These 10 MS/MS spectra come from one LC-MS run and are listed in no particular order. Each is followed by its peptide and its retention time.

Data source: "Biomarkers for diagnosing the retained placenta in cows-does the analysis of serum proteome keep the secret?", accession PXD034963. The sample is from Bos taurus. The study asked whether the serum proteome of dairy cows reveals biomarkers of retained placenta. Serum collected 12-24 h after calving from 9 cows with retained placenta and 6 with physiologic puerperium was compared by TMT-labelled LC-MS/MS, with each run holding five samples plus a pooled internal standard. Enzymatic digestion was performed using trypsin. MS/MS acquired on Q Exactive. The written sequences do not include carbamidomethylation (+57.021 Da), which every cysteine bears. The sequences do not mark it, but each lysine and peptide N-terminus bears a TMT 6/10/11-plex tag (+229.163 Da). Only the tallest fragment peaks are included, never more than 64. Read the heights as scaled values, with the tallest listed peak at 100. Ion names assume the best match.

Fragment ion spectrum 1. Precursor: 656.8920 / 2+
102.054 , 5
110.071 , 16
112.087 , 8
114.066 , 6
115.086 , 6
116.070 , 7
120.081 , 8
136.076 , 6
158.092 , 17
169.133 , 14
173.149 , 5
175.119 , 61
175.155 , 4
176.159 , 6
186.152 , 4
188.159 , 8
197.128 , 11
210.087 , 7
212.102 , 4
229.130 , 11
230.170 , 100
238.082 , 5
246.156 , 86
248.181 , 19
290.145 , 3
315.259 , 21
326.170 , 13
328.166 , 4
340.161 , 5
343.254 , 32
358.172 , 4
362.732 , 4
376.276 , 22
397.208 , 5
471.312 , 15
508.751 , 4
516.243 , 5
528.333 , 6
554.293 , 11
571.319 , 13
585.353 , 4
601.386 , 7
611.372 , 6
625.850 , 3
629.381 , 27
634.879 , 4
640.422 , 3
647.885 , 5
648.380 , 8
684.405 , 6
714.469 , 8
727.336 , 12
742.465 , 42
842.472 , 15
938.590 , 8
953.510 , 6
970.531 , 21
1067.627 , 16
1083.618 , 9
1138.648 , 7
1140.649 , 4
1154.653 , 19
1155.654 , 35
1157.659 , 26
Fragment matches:
- 102.054: immonium E
- 112.087: immonium R-NH3
- 158.092: y(1)-NH3
- 169.133: internal-PV-CO
- 175.119: y(1)
- 197.128: internal-PV
- 229.130: y(2)-NH3
- 230.170: whole tag
- 246.156: y(2)
- 315.259: a(1)
- 326.170: internal-PVE
- 343.254: b(1)
- 358.172: y(3)-NH3
- 397.208: internal-PVEA
- 471.312: b(2)
- 528.333: b(3)
- 554.293: y(5)-NH3
- 571.319: y(5)
- 601.386: a(4)
- 611.372: b(4)-H2O
- 629.381: b(4)
- 647.885: parent-H2O^2
- 648.380: parent-NH3^2
- 684.405: y(6)
- 714.469: a(5)
- 742.465: b(5)
- 842.472: y(8)
- 938.590: b(7)
- 953.510: y(9)-NH3
- 970.531: y(9)
- 1067.627: b(8)
Assignment: LQGTLPVEAR - 99%
tR = 65.7 min

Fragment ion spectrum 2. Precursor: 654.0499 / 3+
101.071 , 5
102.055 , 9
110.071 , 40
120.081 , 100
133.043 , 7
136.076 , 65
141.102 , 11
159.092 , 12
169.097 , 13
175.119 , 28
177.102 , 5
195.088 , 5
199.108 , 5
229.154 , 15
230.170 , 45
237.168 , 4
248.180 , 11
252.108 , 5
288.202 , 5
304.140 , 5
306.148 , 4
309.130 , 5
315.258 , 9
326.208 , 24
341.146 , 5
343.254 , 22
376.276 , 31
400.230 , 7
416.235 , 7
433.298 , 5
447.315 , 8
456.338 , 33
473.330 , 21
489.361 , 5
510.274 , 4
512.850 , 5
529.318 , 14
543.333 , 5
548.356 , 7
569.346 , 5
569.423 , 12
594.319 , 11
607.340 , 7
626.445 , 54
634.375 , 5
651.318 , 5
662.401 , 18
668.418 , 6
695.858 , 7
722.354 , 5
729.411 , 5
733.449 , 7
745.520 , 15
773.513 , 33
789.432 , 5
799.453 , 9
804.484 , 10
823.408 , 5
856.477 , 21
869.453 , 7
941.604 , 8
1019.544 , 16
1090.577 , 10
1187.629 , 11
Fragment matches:
- 110.071: immonium H
- 120.081: immonium F
- 136.076: immonium Y
- 141.102: internal-PA-CO
- 169.097: internal-PA
- 175.119: y(1)
- 195.088: internal-GH
- 230.170: whole tag
- 252.108: internal-HN
- 288.202: y(2)
- 309.130: internal-GHN
- 315.258: a(1)
- 343.254: b(1)
- 400.230: y(6)^2
- 456.338: b(2)
- 510.274: y(8)^2
- 548.356: y(4)
- 569.423: b(3)
- 594.319: y(10)^2
- 626.445: b(4)
- 662.401: y(5)
- 745.520: a(5)
- 773.513: b(5)
- 799.453: y(6)
- 856.477: y(7)
- 941.604: b(7)
- 1019.544: y(8)
- 1090.577: y(9)
- 1187.629: y(10)
Assignment: LIIGFPAYGHNFILR - 99%
tR = 93.8 min

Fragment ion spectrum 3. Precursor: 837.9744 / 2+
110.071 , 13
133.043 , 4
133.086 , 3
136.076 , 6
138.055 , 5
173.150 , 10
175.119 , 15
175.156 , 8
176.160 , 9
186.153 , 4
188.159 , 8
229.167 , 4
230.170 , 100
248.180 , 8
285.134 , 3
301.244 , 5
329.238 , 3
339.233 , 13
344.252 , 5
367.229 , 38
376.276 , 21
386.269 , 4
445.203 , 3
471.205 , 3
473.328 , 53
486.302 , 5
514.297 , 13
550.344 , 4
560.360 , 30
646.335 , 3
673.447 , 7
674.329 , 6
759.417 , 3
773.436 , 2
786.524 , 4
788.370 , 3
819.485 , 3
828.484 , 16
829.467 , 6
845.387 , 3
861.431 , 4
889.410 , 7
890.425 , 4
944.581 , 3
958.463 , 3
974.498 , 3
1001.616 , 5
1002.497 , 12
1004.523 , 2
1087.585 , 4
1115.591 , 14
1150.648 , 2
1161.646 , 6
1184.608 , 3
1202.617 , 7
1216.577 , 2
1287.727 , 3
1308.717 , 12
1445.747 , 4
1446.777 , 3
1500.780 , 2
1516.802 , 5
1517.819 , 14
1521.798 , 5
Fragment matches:
- 110.071: immonium H
- 133.043: immonium C(cam)
- 230.170: whole tag
- 339.233: a(1)
- 367.229: b(1)
- 376.276: y(1)
- 473.328: y(2)
- 486.302: a(2)
- 514.297: b(2)
- 560.360: y(3)
- 646.335: a(3)
- 673.447: y(4)
- 674.329: b(3)
- 786.524: y(5)
- 788.370: b(5)
- 829.467: parent-NH3^2
- 889.410: b(6)
- 1001.616: y(8)
- 1002.497: b(7)
- 1087.585: a(8)
- 1115.591: b(8)
- 1161.646: y(9)
- 1184.608: b(9)-H2O
- 1202.617: b(9)
- 1308.717: y(10)
Assignment: HFCGGTLISPK - 99%
tR = 61.5 min

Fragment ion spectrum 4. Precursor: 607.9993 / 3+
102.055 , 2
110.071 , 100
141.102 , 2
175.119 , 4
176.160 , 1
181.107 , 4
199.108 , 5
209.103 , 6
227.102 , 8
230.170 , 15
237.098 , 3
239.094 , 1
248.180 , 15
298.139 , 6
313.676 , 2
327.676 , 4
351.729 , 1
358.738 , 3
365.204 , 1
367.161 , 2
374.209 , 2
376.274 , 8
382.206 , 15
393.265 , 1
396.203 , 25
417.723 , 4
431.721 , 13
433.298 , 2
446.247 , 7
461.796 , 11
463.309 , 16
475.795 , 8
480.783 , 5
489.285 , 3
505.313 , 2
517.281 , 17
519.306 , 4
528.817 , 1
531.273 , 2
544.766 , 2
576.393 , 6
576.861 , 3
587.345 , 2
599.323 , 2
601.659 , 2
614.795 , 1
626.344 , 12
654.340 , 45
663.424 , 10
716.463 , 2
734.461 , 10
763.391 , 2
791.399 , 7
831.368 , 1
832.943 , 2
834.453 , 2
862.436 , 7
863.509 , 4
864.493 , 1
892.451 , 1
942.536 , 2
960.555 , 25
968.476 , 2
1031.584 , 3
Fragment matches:
- 102.055: immonium E
- 110.071: immonium H
- 181.107: internal-AH-CO
- 199.108: internal-PE-CO
- 209.103: internal-AH
- 227.102: internal-PE
- 230.170: whole tag
- 298.139: internal-APE
- 327.676: b(4)^2
- 376.274: y(1)
- 396.203: b(5)^2
- 431.721: b(6)^2
- 446.247: b(2)
- 463.309: y(2)
- 480.783: y(7)^2
- 489.285: a(3)
- 517.281: b(3)
- 544.766: b(8)^2
- 576.393: y(3)
- 614.795: b(10)-H2O^2
- 626.344: a(4)
- 654.340: b(4)
- 663.424: y(4)
- 734.461: y(5)
- 791.399: b(5)
- 862.436: b(6)
- 863.509: y(6)
- 942.536: y(7)-H2O
- 960.555: y(7)
- 1031.584: y(8)
Assignment: SEAHHAPEASLSK - 99%
tR = 40.8 min

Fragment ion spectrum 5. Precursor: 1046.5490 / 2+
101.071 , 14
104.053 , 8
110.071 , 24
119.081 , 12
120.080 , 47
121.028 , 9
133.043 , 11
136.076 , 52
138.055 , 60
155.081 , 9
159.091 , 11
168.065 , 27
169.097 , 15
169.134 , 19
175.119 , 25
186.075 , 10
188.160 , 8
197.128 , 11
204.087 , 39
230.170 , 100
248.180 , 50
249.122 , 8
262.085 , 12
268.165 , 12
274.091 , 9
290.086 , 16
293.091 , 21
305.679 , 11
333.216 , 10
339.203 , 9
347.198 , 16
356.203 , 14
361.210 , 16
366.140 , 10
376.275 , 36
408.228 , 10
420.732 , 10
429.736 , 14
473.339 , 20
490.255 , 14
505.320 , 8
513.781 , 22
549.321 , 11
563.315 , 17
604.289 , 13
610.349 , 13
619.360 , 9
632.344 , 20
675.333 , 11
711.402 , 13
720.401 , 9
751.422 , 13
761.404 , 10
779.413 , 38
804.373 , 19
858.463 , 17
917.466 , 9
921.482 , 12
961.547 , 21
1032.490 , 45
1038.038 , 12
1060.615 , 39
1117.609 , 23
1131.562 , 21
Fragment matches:
- 101.071: immonium Q
- 104.053: immonium M
- 120.080: immonium F
- 175.119: y(1)
- 230.170: whole tag
- 333.216: a(1)
- 339.203: internal-PIQ
- 361.210: b(1)
- 490.255: b(2)
- 604.289: b(3)
- 675.333: b(4)
- 751.422: y(6)
- 804.373: b(5)
- 917.466: b(6)
- 961.547: y(8)
- 1032.490: b(7)
- 1038.038: parent-NH3^2
- 1060.615: y(9)
- 1131.562: b(8)
Assignment: MENAELDVPIQSIFTR - 99%
tR = 96.5 min

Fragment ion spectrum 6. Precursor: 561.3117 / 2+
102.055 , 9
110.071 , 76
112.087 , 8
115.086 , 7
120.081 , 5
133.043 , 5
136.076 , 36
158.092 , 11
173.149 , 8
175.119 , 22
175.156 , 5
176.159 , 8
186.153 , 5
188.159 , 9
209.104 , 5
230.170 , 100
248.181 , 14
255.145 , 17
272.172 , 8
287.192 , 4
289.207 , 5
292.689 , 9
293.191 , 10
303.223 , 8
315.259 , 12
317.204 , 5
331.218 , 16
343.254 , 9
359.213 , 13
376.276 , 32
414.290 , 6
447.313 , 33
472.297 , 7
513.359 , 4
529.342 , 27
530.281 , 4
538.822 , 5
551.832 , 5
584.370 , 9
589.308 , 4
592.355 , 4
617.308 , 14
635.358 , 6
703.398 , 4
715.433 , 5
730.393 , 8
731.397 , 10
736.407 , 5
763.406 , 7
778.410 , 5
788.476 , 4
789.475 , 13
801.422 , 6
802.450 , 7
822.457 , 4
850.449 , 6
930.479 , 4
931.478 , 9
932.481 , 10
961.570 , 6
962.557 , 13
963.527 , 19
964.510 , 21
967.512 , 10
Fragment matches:
- 102.055: immonium E
- 112.087: immonium R-NH3
- 136.076: immonium Y
- 158.092: y(1)-NH3
- 175.119: y(1)
- 230.170: whole tag
- 255.145: y(2)-NH3
- 272.172: y(2)
- 331.218: a(1)
- 359.213: b(1)
- 472.297: b(2)
- 635.358: b(3)
- 736.407: b(4)
- 763.406: y(6)
- 822.457: a(5)
- 850.449: b(5)
- 930.479: b(6)-NH3
Assignment: ELYTNPR - 99%
tR = 50.3 min

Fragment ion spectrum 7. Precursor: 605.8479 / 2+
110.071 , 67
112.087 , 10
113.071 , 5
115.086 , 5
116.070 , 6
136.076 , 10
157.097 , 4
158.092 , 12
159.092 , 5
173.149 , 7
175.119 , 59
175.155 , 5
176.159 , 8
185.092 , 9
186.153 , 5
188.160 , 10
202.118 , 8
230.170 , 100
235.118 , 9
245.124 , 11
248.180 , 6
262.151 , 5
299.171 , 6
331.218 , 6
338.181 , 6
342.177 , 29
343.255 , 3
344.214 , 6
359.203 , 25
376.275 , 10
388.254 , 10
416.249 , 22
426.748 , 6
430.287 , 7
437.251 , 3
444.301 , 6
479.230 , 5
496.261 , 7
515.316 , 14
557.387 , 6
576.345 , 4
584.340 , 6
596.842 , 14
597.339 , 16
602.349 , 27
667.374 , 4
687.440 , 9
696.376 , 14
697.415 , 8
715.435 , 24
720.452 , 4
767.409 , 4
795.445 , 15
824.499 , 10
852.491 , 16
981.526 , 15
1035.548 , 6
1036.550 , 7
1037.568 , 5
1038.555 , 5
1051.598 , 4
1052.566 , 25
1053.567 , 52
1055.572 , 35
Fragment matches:
- 110.071: immonium H
- 112.087: immonium R-NH3
- 157.097: internal-PS-CO
- 158.092: y(1)-NH3
- 159.092: immonium W
- 175.119: y(1)
- 185.092: internal-PS
- 230.170: whole tag
- 235.118: internal-HP
- 245.124: y(2)-NH3
- 262.151: y(2)
- 338.181: internal-SLH
- 342.177: y(3)-NH3
- 359.203: y(3)
- 388.254: a(1)
- 416.249: b(1)
- 426.748: b(5)^2
- 437.251: internal-VSLH
- 479.230: y(4)-NH3
- 496.261: y(4)
- 515.316: b(2)
- 584.340: b(3)-H2O
- 596.842: parent-H2O^2
- 597.339: parent-NH3^2
- 602.349: b(3)
- 687.440: a(4)
- 696.376: y(6)
- 697.415: b(4)-H2O
- 715.435: b(4)
- 795.445: y(7)
- 824.499: a(5)
- 852.491: b(5)
Assignment: WVSLHPSR - 99%
tR = 58.4 min

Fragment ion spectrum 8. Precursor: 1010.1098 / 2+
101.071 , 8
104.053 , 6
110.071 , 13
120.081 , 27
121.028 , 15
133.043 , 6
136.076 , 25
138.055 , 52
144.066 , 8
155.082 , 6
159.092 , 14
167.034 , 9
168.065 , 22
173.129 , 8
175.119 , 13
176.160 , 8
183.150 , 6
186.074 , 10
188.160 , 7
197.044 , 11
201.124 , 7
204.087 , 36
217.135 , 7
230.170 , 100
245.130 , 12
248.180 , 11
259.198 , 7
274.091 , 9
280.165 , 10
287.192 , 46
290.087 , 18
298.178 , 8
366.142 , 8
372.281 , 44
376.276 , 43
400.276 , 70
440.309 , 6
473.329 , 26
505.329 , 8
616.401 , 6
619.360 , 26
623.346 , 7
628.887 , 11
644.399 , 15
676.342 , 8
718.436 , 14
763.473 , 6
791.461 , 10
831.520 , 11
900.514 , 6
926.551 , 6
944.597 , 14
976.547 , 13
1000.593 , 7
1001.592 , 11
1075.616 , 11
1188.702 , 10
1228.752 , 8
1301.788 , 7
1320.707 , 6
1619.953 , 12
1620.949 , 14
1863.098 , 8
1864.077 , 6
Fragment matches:
- 101.071: immonium Q
- 120.081: immonium F
- 230.170: whole tag
- 259.198: a(1)
- 287.192: b(1)
- 372.281: a(2)
- 376.276: y(1)
- 400.276: b(2)
- 616.401: a(4)
- 619.360: y(3)
- 644.399: b(4)
- 676.342: internal-PFFGQV
- 718.436: y(4)
- 763.473: a(5)
- 791.461: b(5)
- 831.520: y(5)
- 944.597: y(6)
- 976.547: b(7)
- 1001.592: parent-NH3^2
- 1075.616: b(8)
- 1188.702: b(9)
- 1228.752: y(9)
- 1301.788: b(10)
- 1619.953: y(12)
- 1620.949: y(12) 13C
Assignment: GLPFFGQVLLVNEK - 99%
tR = 104.5 min

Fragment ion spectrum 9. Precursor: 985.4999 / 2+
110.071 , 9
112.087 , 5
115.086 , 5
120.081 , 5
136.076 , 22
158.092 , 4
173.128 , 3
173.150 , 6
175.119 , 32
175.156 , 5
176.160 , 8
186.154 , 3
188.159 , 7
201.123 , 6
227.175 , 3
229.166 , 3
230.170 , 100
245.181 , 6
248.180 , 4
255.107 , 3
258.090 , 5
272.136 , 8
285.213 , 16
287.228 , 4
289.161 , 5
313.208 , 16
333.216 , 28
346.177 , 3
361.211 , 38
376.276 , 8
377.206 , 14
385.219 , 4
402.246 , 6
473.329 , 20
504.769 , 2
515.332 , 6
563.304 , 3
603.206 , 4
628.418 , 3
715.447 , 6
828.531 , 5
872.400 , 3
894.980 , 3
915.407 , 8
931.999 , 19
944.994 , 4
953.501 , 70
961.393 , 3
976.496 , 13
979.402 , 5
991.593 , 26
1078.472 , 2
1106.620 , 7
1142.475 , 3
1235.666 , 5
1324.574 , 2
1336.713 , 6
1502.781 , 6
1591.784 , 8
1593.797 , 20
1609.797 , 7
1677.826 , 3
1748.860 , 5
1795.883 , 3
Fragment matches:
- 112.087: immonium R-NH3
- 136.076: immonium Y
- 158.092: y(1)-NH3
- 175.119: y(1)
- 230.170: whole tag
- 272.136: y(2)-NH3
- 289.161: y(2)
- 377.206: b(1)
- 385.219: y(3)-NH3
- 402.246: y(3)
- 515.332: y(4)
- 603.206: internal-PCTED
- 628.418: y(5)
- 715.447: y(6)
- 828.531: y(7)
- 915.407: b(6)-CH4SO
- 953.501: parent-CH4SO^2
- 961.393: b(6)-H2O
- 976.496: parent-H2O^2
- 979.402: b(6)
- 991.593: y(8)
- 1078.472: b(7)-CH4SO
- 1106.620: y(9)
- 1142.475: b(7)
- 1235.666: y(10)
- 1324.574: b(9)-H2O
- 1336.713: y(11)
- 1593.797: y(13)
- 1795.883: b(13)
Assignment: M[Oxidation]PCTEDYLSLILNR - 98%
tR = 101.7 min

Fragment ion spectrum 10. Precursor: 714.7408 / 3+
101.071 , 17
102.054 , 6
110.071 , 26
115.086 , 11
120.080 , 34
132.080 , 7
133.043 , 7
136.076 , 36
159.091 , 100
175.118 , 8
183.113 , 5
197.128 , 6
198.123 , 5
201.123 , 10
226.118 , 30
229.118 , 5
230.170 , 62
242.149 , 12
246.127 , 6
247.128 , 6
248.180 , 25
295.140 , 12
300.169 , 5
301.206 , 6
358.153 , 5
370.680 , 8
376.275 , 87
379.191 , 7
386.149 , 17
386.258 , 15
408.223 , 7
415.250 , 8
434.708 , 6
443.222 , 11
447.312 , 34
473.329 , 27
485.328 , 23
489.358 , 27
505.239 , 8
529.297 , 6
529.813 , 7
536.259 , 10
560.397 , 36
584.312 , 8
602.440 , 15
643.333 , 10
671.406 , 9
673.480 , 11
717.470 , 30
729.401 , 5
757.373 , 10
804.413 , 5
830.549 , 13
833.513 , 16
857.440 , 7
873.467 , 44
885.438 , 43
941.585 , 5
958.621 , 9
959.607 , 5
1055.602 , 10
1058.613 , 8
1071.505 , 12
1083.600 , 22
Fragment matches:
- 101.071: immonium Q
- 159.091: immonium W
- 230.170: whole tag
- 301.206: b(1)
- 376.275: y(1)
- 415.250: b(2)
- 489.358: y(2)
- 529.297: b(3)
- 602.440: y(3)
- 643.333: b(4)
- 717.470: y(4)
- 757.373: b(5)
- 830.549: y(5)
- 857.440: a(6)
- 885.438: b(6)
- 941.585: y(6)-NH3
- 958.621: y(6)
- 1071.505: b(7)
Assignment: ANNNNQWLQIDLLK - 99%
Apparently also in the isolation window: GVVWSDPLPQCIIAK, 3+, precursor 714.41. Ions: b(2) 386.258, y(2) 447.312, b(3) 485.328, y(3) 560.397, b(4) 671.406, y(4) 673.480, y(5) 833.513, b(6) 873.467, y(7) 1058.613, b(8) 1083.600
tR = 93.1 min